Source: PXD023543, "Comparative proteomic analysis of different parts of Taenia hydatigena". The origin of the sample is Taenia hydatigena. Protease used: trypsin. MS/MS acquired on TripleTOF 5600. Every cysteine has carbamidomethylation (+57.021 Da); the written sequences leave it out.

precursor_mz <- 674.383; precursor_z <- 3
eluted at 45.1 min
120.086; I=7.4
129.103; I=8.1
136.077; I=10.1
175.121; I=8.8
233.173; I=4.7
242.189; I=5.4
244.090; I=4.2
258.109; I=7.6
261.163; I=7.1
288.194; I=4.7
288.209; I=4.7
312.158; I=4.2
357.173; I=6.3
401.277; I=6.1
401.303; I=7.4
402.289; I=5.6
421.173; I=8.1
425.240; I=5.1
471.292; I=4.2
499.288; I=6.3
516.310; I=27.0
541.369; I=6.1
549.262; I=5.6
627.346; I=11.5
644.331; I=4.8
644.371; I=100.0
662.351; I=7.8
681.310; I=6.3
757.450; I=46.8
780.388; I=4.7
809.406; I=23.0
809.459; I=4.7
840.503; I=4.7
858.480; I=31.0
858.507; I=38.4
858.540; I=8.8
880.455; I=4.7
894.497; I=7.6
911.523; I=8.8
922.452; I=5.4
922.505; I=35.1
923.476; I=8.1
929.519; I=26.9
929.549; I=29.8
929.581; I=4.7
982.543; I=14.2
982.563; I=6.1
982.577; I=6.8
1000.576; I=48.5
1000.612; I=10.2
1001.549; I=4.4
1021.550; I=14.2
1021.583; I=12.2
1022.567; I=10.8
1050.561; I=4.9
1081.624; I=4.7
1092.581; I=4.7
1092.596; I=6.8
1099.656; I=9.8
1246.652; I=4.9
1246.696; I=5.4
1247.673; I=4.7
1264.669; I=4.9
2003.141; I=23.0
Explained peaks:
  175.121 y1
  516.310 y4
  644.371 y5
  757.450 y6
  858.507 y7
  929.549 y8
  1000.576 y9
  1099.656 y10
  242.189 b2
  499.288 b4
  662.351 b5
  809.406 b6
  922.505 b7
  1021.583 b8
  1092.596 b9
  1264.669 b11
  627.346 y5-17
  840.503 y7-18
  911.523 y8-18
  982.563 y9-18
  1081.624 y10-18
  644.331 b5-18
  1246.696 b11-18
  1247.673 b11-17
  858.480 b15-18^2
  471.292 a4
  258.109 int QE
  421.173 int QEY
  136.077 Imm-Y
First choice: LKQEYFLVAATIQDIIR
Confidence in the match: 50%
Other candidates: LKQEYFLVAATLQDIIR (50%)
I/L variants: identical fragment masses.